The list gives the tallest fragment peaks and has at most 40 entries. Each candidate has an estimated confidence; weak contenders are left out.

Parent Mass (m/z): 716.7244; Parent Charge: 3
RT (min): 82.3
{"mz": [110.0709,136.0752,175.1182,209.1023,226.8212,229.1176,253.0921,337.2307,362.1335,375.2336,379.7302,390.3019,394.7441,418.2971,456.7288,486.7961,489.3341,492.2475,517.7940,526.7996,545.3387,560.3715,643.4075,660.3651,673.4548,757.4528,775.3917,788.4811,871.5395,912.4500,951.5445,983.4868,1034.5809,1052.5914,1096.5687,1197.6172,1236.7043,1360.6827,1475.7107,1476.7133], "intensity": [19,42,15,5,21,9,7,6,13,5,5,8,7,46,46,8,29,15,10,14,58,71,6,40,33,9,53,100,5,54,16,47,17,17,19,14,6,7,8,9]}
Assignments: H immonium (110.0709) | Y immonium (136.0752) | y1 (175.1182) | AH internal (209.1023) | ID internal (229.1176) | HD internal (253.0921) | y3 (375.2336) | a1 (390.3019) | b1 (418.2971) | y8^2 (456.7288) | b2 (489.3341) | y9^2 (492.2475) | y5 (545.3387) | b3 (560.3715) | y6 (660.3651) | b4 (673.4548) | y7 (775.3917) | b5 (788.4811) | y8 (912.4500) | b6 (951.5445) | y9 (983.4868) | b7-H2O (1034.5809) | b7 (1052.5914) | y10 (1096.5687) | y11 (1197.6172) | b9 (1236.7043) | y12 (1360.6827) | y13 (1475.7107) | y13 M+1 (1476.7133)
Putative peptide: (tmtpro)-IAAIDYTLAHDDGISLR (prob. 99%)
Modifications: a TMTpro tag on the N-terminus; Elemental formula: C89[13C]7H155N23[15N]2O30; Error: -1.6 ppm; Backbone bonds with an ion: 14 of 16; Observed mass: 2147.151 Da

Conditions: Proteins were subjected to digestion with trypsin. MS/MS acquired on Orbitrap Fusion Lumos.